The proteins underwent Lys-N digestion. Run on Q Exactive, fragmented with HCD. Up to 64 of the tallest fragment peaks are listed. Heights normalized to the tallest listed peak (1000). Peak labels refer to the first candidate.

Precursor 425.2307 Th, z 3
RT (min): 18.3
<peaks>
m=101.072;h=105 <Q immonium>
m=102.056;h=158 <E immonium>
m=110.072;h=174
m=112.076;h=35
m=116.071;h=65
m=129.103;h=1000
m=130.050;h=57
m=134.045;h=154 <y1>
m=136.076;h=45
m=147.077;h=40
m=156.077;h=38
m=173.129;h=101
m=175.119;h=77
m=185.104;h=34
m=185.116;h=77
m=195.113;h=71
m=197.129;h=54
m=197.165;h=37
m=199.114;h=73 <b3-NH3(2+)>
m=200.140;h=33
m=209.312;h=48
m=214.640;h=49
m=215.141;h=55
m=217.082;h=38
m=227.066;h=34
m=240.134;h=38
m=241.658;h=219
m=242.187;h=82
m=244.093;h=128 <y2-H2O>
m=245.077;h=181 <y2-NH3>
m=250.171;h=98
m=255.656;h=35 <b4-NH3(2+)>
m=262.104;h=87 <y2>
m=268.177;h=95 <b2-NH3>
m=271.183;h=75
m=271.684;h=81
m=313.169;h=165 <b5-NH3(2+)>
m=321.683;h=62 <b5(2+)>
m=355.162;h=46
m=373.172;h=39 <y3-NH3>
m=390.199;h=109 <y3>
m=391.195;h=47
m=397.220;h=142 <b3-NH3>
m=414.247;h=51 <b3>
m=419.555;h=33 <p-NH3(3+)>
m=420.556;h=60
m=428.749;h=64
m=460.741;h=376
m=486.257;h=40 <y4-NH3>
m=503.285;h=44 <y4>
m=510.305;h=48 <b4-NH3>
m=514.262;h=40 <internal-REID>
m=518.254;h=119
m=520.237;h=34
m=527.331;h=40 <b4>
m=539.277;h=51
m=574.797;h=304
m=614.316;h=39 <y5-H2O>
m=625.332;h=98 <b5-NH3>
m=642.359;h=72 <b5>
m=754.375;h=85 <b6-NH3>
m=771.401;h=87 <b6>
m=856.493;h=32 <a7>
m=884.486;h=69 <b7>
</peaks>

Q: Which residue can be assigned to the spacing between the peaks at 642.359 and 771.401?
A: Subtraction gives 129.042, which matches the residue mass of glutamate (E) (129.043).

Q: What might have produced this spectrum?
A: KREIDELKQD [0.99]

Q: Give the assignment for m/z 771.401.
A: The peak at m/z 771.401 comes from b6, that is, the first 6 residues (KREIDE), charge 1+.